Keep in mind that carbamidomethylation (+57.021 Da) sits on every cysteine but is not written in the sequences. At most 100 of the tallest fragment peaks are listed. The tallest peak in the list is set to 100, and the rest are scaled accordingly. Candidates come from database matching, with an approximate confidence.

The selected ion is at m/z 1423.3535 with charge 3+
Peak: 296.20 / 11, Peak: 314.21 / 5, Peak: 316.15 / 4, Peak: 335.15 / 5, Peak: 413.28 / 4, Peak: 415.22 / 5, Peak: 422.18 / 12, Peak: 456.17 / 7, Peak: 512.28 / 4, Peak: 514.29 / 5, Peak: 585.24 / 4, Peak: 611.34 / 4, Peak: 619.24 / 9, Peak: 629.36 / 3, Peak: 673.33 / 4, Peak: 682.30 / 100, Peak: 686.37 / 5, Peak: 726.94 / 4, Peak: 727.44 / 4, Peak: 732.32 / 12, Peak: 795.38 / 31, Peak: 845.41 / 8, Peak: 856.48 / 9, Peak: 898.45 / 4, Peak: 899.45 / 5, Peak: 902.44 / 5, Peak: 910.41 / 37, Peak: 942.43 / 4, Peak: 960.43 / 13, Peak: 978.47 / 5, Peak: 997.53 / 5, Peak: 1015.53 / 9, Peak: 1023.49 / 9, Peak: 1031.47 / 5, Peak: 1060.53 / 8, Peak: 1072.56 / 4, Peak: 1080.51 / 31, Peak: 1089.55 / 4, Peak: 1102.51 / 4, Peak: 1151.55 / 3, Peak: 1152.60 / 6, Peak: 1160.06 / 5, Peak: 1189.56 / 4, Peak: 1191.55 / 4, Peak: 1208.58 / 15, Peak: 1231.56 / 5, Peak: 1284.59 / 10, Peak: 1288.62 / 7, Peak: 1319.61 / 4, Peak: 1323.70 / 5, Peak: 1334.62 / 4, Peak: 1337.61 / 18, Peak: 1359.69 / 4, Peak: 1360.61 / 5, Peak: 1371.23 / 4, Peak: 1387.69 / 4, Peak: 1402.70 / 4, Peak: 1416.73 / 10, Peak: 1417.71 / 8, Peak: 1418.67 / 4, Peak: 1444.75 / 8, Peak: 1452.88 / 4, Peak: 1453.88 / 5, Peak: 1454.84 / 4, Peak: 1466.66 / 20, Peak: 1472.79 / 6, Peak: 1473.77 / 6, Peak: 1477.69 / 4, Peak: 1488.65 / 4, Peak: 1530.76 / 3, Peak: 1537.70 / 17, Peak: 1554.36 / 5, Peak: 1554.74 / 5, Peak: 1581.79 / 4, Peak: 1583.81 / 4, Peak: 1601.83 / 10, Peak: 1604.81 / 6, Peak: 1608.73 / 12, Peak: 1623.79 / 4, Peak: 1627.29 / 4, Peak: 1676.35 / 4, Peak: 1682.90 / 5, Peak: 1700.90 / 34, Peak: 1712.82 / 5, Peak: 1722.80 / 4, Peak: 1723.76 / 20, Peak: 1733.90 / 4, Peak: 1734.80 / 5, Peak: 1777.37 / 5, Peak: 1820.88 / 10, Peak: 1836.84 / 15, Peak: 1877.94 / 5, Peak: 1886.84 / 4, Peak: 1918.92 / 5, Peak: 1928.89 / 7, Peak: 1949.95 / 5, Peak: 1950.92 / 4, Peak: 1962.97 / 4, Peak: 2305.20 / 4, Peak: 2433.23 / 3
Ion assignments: 335.15 (y2), 422.18 (y3), 585.24 (y4), 682.30 (y5), 795.38 (y6), 910.41 (y7), 1023.49 (y8), 1080.51 (y9), 1208.58 (y10), 1337.61 (y11), 1466.66 (y12), 1537.70 (y13), 1608.73 (y14), 1723.76 (y15), 1836.84 (y16), 1949.95 (y17), 1284.59 (y22 2+), 314.21 (b3), 413.28 (b4), 629.36 (b6), 902.44 (b9), 1015.53 (b10), 1359.69 (b13), 1472.79 (b14), 1601.83 (b15), 1700.90 (b16), 1160.06 (b21 2+), 1191.55 (y10-NH3), 1319.61 (y11-H2O), 296.20 (b3-H2O), 611.34 (b6-H2O), 997.53 (b10-H2O), 1583.81 (b15-H2O), 1682.90 (b16-H2O), 1151.55 (b21-NH3 2+), 316.15 (int VSE), 456.17 (int PDDQ), 619.24 (int PDDQY), 732.32 (int PDDQYI)
Sequence: VTLVSESEGLN[Deamidated]KTIEVPDDQYILDAAEEQGIDLPYSCR, 55%; something unlisted, 45%
Neutral mass: 4267.039 Da

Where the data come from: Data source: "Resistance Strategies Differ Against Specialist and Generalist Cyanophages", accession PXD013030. Conditions of this sample: organism: Synechococcus; treatment: cyanophage infection. The proteins were cleaved with trypsin. MS2 spectra: HCD, acquired on Q Exactive.